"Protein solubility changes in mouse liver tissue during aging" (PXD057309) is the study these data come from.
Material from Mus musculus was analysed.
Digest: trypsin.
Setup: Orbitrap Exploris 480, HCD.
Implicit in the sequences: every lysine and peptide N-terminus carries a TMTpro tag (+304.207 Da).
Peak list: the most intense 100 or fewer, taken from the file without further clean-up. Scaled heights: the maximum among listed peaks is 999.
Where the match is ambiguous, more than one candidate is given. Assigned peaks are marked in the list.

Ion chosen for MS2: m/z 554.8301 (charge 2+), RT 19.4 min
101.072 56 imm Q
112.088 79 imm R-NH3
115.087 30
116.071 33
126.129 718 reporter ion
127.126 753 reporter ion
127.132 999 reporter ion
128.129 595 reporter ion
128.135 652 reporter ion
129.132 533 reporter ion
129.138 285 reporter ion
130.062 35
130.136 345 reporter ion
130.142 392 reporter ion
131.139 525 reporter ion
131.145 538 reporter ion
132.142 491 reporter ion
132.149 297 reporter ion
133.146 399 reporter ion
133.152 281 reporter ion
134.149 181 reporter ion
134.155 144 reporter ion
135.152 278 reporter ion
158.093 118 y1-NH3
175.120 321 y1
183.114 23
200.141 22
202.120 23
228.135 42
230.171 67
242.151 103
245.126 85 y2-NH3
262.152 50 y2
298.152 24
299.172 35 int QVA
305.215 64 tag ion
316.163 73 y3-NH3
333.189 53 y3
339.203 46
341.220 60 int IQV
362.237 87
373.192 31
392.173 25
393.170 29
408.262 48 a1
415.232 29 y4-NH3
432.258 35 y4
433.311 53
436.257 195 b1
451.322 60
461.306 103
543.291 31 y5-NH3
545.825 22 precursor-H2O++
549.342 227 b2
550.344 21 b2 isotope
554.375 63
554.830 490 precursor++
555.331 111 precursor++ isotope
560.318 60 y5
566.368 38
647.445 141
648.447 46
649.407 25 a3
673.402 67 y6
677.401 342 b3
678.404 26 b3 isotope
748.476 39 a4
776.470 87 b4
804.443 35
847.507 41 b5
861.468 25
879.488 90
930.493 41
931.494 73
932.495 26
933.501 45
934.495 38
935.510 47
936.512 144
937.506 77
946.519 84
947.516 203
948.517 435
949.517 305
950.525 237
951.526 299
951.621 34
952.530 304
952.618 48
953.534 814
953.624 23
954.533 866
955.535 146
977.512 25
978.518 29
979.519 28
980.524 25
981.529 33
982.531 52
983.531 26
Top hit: MIQVASR
Estimated confidence: 85%
Close rivals: MLQVASR, probability 10%
Leucine and isoleucine cannot be told apart here.
Modifications: only the fixed ones | Theoretical neutral mass: 1107.6395 Da | Backbone bonds with an ion: 6 of 6 | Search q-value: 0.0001 | Residues whose order the peaks leave open: none